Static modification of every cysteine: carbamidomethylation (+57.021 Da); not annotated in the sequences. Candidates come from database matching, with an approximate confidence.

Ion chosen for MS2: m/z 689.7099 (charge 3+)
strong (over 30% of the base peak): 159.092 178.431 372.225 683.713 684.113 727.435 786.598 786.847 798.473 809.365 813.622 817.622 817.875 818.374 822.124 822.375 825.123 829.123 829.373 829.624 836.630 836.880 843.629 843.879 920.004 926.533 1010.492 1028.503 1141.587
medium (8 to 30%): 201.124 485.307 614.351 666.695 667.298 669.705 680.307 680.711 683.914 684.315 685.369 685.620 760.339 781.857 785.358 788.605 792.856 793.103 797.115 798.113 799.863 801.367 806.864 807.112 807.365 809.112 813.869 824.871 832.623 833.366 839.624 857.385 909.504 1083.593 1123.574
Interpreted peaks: {"372.23": "y3", "485.31": "y4", "614.35": "y5", "727.44": "y6", "798.47": "y7", "926.53": "y8", "920.00": "y16++", "1028.50": "b9", "1141.59": "b10", "909.50": "y8-NH3", "1010.49": "b9-H2O", "1123.57": "b10-H2O", "201.12": "a2"}
Sequences that fit: {"EVTQRLN[Deamidated]GEIQALELPQK": "85%"}
Mods: deamidation on N7; Formula: C89H151N25O31; Explained intensity: 24%; Bonds covered: 8 of 17; Protein: Apolipoprotein B-100 (APOB, P04114); Residues the ladder does not order: E1-V2, T3-E9, P16-K18

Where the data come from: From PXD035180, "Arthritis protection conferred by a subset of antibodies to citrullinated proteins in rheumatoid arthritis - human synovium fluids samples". The specimen is from Homo sapiens. Sample conditions: material: synovial fluid, immunoprecipitated; clinical group: rheumatoid arthritis. The proteins were cleaved with trypsin. Note that the data were acquired on Orbitrap Fusion Lumos with HCD fragmentation.